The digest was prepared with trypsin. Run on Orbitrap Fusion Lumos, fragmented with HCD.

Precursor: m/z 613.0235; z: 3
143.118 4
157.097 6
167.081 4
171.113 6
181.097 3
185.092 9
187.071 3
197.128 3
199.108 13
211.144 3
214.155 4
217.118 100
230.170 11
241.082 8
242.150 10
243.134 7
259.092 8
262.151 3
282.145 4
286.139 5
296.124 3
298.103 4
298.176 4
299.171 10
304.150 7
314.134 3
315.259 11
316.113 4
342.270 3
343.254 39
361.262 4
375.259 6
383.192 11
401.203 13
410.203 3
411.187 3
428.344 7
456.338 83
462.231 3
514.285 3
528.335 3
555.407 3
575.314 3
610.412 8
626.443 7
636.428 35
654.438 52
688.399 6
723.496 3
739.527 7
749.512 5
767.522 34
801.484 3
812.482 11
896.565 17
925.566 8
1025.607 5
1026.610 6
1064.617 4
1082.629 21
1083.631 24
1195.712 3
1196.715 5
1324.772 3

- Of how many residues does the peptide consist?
  Number of residues: 15.

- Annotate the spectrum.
  * 217.118 = y2
* 304.150 = y3
* 401.203 = y4
* 514.285 = y5
* 343.254 = b1
* 456.338 = b2
* 654.438 = b4
* 767.522 = b5
* 896.565 = b6
* 1025.607 = b7
* 1082.629 = b8
* 1195.712 = b9
* 199.108 = y2-H2O
* 286.139 = y3-H2O
* 383.192 = y4-H2O
* 636.428 = b4-H2O
* 749.512 = b5-H2O
* 1064.617 = b8-H2O
* 315.259 = a1
* 428.344 = a2
* 626.443 = a4
* 739.527 = a5
* 143.118 = internal GL-CO
* 157.097 = internal PS-CO
* 167.081 = internal PS-H2O
* 171.113 = internal GL
* 185.092 = internal PS
* 187.071 = internal EG
* 211.144 = internal IP
* 214.155 = internal LQ-CO
* 241.082 = internal EE-H2O
* 242.150 = internal LQ
* 243.134 = internal LE
* 259.092 = internal EE
* 282.145 = internal PSP
* 298.103 = internal EEG-H2O
* 298.176 = internal LPS
* 299.171 = internal GLQ
* 316.113 = internal EEG
* 230.170 = intact tag
* 1026.610 = b7 13C
* 1083.631 = b8 13C

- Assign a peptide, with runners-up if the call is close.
  [TMT6plex]-IIPTLEEGLQLPSPT (confidence 0.99)

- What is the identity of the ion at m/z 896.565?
  What appears at m/z 896.565 is b6, namely the first 6 residues (IIPTLE), charge 1+.